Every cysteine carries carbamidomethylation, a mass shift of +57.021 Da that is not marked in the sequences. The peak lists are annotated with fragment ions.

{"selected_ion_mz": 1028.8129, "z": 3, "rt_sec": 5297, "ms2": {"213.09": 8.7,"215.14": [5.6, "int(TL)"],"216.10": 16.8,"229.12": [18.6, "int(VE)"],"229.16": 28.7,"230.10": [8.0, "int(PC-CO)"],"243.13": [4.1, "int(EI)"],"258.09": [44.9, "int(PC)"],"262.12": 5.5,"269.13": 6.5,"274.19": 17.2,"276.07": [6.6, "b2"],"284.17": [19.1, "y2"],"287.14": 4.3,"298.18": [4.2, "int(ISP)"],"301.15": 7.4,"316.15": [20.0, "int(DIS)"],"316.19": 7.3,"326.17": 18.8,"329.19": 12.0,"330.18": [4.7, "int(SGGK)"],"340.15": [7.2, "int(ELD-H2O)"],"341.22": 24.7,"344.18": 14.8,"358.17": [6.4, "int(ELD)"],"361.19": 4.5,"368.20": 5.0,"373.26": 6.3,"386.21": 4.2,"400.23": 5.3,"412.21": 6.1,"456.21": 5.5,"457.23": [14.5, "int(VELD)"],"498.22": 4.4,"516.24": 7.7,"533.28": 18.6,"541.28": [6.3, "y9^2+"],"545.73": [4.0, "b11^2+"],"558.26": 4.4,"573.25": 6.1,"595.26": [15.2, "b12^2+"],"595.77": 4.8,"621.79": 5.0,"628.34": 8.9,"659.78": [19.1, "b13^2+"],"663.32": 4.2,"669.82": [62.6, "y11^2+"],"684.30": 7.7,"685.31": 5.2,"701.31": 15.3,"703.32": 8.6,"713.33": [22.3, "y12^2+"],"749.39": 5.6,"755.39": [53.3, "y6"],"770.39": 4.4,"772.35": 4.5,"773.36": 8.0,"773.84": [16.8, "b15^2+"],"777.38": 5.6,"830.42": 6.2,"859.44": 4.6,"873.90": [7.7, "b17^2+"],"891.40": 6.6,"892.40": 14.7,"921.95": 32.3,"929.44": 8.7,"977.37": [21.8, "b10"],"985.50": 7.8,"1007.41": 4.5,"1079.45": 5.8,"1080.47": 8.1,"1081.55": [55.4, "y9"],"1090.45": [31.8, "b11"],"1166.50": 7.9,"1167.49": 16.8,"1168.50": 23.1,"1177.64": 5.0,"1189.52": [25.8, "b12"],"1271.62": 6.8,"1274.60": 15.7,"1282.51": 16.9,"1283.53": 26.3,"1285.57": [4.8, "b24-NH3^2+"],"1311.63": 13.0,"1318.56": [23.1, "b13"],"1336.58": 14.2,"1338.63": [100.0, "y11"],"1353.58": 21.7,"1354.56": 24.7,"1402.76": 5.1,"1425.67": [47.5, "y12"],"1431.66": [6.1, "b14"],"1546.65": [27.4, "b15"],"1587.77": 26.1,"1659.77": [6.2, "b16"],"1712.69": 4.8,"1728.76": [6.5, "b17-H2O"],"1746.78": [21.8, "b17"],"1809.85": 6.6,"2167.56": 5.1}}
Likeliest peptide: DCSGGKGEGEIVELDISPCPTQPCTLHK, probability 90%
Formula: C127H206N36O47S3 | Calculated monoisotopic mass: 3083.3998 Da | Precursor error: +5.5 ppm | Bonds covered: 12 of 27 | Order not fixed by the main ion series: D1-C2, S3-E10, P18-C19, P20-Q22, P23-L26, H27-K28

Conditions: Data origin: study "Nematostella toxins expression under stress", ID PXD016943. In terms of species, the sample is from Nematostella vectensis. Conditions of this sample: material: whole polyps (3 females pooled); strain: North Carolina population; treatment: control (20 °C, normal conditions). Proteins were cut into peptides with trypsin. Run on Q Exactive, fragmented with HCD.